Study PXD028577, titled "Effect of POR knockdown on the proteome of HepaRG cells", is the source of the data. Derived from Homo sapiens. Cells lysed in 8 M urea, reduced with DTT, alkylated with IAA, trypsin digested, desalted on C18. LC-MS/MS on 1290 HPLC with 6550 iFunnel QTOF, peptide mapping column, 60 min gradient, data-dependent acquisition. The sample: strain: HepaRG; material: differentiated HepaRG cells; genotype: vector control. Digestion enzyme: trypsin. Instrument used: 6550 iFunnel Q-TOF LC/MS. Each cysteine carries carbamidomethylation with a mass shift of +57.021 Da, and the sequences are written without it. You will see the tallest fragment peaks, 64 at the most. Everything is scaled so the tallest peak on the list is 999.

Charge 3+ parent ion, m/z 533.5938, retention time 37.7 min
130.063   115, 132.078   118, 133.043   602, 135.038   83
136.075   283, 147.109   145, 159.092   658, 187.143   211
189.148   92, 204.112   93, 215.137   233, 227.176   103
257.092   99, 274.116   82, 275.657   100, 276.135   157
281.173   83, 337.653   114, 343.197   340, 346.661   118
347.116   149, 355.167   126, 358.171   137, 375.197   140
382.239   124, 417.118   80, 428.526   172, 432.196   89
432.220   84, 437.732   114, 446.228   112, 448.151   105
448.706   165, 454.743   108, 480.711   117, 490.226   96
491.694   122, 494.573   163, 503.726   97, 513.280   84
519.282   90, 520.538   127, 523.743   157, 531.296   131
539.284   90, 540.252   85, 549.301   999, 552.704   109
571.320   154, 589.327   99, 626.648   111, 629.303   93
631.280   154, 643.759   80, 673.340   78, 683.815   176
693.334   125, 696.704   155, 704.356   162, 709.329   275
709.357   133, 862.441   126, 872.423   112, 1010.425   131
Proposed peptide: TIQFVDWCPTGFK
Reliability: confident
Elemental formula: C75H107N17O20S; Mass error: -0.2 ppm; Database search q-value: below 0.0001; Observed mass: 1597.760 Da; Order not fixed by the main ion series: T1-I2, F4-V5, P9-F12
Peak identities:
- 133.04: imm. C(cam)
- 147.11: y1
- 159.09: imm. W
- 187.14: a2
- 215.14: b2
- 343.20: b3
- 346.66: y6-NH3++
- 355.17: y6++
- 375.20: internal QFV
- 490.23: internal QFVD
- 531.30: y5-H2O
- 549.30: y5
- 571.32: b5-H2O
- 589.33: b5
- 683.82: y11-H2O++
- 704.36: b6
- 709.33: y6
- 872.42: b7-H2O
- 1010.43: y8